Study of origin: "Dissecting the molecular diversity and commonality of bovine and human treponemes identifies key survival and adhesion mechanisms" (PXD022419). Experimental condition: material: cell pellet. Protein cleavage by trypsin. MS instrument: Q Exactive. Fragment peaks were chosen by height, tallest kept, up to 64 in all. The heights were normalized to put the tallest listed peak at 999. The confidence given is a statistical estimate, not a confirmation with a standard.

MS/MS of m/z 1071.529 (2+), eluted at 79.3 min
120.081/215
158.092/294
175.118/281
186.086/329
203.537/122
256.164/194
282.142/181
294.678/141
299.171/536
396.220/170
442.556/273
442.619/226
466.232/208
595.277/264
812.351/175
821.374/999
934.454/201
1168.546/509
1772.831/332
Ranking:
1. NALAAFDASLSFLPEEYQR, probability 99%
Elemental formula: C97H144N24O31; Share of listed intensity explained: 80%; Backbone bonds with an ion: 9 of 18; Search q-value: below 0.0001; Precursor neutral mass: 2141.043 Da; Stretches of unproven order: N1-A2, A5-L10, S11-F12, P14-E15, Y17-Q18
Peak identities:
120.081/215 = imm F
158.092/294 = a2
175.118/281 = y1
186.086/329 = b2
203.537/122 = n/a
256.164/194 = int ALA
282.142/181 = b3-NH3
294.678/141 = n/a
299.171/536 = b3
396.220/170 = n/a
442.556/273 = n/a
442.619/226 = n/a
466.232/208 = y3
595.277/264 = y4
812.351/175 = n/a
821.374/999 = y6
934.454/201 = y7
1168.546/509 = y9
1772.831/332 = y15